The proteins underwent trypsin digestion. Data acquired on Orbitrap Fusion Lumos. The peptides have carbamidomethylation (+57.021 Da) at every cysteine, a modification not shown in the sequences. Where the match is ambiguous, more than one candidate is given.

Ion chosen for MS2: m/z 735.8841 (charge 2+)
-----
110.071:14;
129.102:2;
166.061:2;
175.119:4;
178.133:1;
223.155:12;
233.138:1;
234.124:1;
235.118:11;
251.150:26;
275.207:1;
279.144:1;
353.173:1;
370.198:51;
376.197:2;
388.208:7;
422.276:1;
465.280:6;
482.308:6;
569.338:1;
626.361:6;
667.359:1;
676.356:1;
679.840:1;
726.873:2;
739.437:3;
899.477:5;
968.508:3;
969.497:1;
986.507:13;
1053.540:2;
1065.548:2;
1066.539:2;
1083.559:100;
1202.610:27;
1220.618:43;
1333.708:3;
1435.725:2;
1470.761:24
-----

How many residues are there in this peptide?
The peptide has 13 residues.

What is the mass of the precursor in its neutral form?
Take the m/z, subtract 1.00728, multiply what remains by 2, and you get 1469.754 Da.

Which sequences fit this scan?
HLHPSCLGSPPLR, 0.99

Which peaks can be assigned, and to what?
immonium H at 110.07, y1 at 175.12, a2 at 223.16, b2-H2O at 233.14, int HP at 235.12, b2 at 251.15, b3-H2O at 370.20, b3 at 388.21, y4-NH3 at 465.28, y4 at 482.31, y5 at 569.34, y6 at 626.36, y12(2+) at 667.36, p-H2O(2+) at 726.87, y8 at 899.48, y9 at 986.51, y10-H2O at 1065.55, y10-NH3 at 1066.54, y10 at 1083.56, y11-H2O at 1202.61, y11 at 1220.62, y12 at 1333.71, p at 1470.76

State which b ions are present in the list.
b2 and b3.

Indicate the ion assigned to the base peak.
The peak at m/z 1083.559 is assigned to y10, which represents the last 10 residues (PSCLGSPPLR), charge 1+.

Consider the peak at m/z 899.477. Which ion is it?
The annotation at m/z 899.477 is y8, which stands for the last 8 residues (CLGSPPLR), charge 1+.